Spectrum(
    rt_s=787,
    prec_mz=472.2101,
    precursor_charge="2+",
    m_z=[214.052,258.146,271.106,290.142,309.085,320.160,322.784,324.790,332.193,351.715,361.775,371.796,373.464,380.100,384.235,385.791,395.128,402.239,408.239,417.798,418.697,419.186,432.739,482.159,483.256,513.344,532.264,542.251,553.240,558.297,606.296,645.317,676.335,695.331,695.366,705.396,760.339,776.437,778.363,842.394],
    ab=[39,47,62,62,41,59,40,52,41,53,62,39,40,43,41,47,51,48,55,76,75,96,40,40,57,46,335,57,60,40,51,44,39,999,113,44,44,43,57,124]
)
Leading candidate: TM[+15.9949]YLEDR
Confidence in the match: 0.98
Mods: oxidation on M2; Calculated monoisotopic mass: 942.4117 Da; Explained intensity: 44%; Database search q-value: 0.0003; Order taken from the database: T1-M2, D6-R7
Explained peaks:
m/z 695.331: y5
m/z 532.264: y4
m/z 419.186: y3
m/z 290.142: y2

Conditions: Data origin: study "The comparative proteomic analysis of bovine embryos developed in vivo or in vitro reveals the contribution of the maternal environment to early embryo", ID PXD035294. Species: Bos taurus. Recorded for this sample: material: pool of 4 embryos; time: 4-6 cell stage. The protein sample was treated with trypsin for digestion. Acquisition instrument: timsTOF.